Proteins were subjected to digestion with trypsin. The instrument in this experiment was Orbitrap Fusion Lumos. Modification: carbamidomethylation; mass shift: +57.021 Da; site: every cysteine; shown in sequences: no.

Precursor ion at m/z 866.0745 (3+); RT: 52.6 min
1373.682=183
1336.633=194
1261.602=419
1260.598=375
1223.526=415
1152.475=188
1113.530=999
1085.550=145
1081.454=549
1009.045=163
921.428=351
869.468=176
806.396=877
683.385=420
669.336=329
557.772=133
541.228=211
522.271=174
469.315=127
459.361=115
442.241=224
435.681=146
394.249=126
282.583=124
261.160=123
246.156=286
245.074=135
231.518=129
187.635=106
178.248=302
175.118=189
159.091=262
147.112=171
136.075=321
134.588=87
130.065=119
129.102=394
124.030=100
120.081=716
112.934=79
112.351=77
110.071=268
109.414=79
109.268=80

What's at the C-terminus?
Arginine, symbol R.

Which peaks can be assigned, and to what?
y1: 175.118
y2: 246.156
y4: 522.271
y5: 669.336
y6: 806.396
y7: 921.428
y8: 1081.454
y8^2: 541.228
y9: 1152.475
y10: 1223.526
y11: 1336.633
b4: 442.241
b6: 683.385
b7: 869.468
b9: 1113.530
b10: 1260.598
b11: 1373.682
int(FL): 261.160
Imm-H: 110.071
Imm-F: 120.081
Imm-W: 159.091
b10 13C: 1261.602

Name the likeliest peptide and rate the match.
1) RLGDQLWEDFLAACN[Deamidated]HFFEAR (0.99)

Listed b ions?
b4, b6, b7, b9, b10 and b11.

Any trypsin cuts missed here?
After R1; 1 in total.

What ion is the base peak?
mz=1113.530; ion=b9; description=the first 9 residues (RLGDQLWED), charge 1+

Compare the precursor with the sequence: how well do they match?
theoretical_mz=866.0728; error=+2.0 ppm.